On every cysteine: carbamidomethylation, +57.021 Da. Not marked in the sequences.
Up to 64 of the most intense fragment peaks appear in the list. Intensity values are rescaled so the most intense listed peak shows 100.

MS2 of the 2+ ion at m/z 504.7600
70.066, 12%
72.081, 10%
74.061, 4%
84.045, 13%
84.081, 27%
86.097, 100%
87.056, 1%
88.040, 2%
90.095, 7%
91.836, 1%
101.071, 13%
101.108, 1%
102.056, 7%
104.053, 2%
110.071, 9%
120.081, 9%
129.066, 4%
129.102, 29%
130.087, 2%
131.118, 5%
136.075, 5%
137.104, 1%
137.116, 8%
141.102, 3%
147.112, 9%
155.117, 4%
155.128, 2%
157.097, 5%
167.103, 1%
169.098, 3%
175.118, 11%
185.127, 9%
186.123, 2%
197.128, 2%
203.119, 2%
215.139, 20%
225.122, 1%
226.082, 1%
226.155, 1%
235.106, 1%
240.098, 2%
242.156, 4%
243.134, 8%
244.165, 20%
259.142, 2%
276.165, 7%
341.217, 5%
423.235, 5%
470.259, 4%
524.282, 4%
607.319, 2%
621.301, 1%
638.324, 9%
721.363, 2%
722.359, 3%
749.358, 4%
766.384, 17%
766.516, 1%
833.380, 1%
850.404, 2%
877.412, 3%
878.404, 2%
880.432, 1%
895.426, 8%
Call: IQ[+0.9840]QNTFTR 99%
Theoretical neutral mass: 1007.5036 Da
Precursor error: +1.8 ppm
Matched intensity: 52%
Cleavages seen: 7 of 7
Observed mass: 1007.505 Da
Order not fixed by the main ion series: none
Peak annotations:
86.10 → L/I immonium
215.14 → a2
766.38 → y6
84.05 → Q-NH3 immonium
101.07 → Q immonium
175.12 → y1
120.08 → F immonium
638.32 → y5
895.43 → y7
243.13 → b2
276.17 → y2
423.24 → y3
524.28 → y4
749.36 → y6-NH3
74.06 → T immonium
877.41 → y7-H2O
259.14 → y2-NH3
878.40 → y7-NH3
87.06 → N immonium
621.30 → y5-NH3
225.12 → b2-H2O

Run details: Sample species: Homo sapiens. Sample conditions: material: eutopic endometrial stromal cells; method: SILAC spike-in standard, Q Exactive LC-MS/MS. Proteins were cut into peptides with trypsin. Fragmentation: HCD.